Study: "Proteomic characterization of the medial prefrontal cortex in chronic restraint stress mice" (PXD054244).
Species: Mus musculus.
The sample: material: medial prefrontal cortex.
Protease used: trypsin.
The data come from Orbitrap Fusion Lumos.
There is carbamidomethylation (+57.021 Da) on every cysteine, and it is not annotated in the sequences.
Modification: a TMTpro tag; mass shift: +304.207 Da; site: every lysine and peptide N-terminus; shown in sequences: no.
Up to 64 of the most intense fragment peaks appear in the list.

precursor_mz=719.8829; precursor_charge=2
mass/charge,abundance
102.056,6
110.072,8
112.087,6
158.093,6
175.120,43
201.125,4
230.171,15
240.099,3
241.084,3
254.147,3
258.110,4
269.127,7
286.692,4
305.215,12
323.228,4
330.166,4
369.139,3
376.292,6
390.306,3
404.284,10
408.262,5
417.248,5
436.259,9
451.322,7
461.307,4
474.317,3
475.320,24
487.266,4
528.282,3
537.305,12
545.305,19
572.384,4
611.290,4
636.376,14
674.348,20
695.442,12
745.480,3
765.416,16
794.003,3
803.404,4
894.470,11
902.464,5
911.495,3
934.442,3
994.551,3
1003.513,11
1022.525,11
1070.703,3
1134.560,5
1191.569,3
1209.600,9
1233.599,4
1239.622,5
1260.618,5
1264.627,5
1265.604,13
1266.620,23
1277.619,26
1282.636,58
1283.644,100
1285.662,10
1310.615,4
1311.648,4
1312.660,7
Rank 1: MTVEEQLER
Estimated confidence: confident, 99%
PTMs: only the fixed ones; Mass error: +3.8 ppm; Bond coverage: 7 of 8; From protein: Pleckstrin homology domain containing, family A member 5 (Plekha5, E9Q6H8); Measured neutral mass: 1437.751 Da
Fragment annotation: y1 (175.120), y3 (417.248), y4 (545.305), y5 (674.348), y6 (803.404), y7 (902.464), y8 (1003.513), b1 (436.259), b2 (537.305), b3 (636.376), b4 (765.416), b5 (894.470), b6 (1022.525), b8 (1264.627), y1-NH3 (158.093), y4-NH3 (528.282), a1 (408.262), int. TVE (330.166), imm(E) (102.056), imm(R-NH3) (112.087), cleaved tag (305.215)